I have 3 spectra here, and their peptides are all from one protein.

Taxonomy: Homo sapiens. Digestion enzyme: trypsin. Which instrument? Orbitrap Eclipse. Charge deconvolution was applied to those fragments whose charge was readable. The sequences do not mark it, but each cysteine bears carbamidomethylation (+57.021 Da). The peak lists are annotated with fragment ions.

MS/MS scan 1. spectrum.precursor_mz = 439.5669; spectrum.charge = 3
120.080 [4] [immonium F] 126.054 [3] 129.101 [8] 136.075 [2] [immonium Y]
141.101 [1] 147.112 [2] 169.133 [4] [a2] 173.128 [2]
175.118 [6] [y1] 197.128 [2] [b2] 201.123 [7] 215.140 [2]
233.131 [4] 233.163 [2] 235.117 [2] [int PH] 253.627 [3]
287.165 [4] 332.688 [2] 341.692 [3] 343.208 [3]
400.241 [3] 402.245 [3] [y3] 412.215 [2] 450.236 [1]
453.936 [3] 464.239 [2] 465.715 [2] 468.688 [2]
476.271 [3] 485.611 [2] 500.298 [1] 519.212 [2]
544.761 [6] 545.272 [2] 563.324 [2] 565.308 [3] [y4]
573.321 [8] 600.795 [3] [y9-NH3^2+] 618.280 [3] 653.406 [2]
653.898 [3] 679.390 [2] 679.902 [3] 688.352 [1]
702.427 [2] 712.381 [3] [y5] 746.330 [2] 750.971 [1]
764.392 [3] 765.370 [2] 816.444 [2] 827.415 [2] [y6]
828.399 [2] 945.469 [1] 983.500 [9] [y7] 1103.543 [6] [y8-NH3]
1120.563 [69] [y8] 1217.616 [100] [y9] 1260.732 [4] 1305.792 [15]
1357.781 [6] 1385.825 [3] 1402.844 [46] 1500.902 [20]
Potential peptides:
* VPHRDFYNIR, high

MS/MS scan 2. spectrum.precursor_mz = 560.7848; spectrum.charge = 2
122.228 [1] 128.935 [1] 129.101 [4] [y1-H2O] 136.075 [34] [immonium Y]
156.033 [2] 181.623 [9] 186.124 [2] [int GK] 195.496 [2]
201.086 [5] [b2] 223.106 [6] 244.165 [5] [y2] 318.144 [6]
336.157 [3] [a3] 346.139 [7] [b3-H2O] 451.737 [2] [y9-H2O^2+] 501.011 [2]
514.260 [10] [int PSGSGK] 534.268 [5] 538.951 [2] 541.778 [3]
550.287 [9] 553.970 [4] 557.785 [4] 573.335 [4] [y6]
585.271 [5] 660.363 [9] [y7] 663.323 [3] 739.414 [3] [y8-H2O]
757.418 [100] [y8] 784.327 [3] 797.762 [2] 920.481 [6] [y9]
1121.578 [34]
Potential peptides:
* [+42.0106]-ASYPSGSGKPK, high

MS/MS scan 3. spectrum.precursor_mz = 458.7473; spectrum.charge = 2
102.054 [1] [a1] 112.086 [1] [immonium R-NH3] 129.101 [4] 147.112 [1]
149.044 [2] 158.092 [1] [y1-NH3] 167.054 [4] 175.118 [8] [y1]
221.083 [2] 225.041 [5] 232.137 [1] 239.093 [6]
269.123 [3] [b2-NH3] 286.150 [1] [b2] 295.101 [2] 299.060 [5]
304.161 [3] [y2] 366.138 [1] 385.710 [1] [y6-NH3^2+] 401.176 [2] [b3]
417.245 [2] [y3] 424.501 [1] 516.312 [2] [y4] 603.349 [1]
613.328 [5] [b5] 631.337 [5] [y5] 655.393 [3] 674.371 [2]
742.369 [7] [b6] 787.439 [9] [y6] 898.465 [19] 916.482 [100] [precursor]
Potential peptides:
* ERDVLER, high

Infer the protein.
AMP deaminase 2 (AMPD2, Q01433).

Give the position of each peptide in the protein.
ASYPSGSGKPK (2-12), ERDVLER (157-163), VPHRDFYNIR (350-359).

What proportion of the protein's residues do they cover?
Covered residues: 28/825 (3%).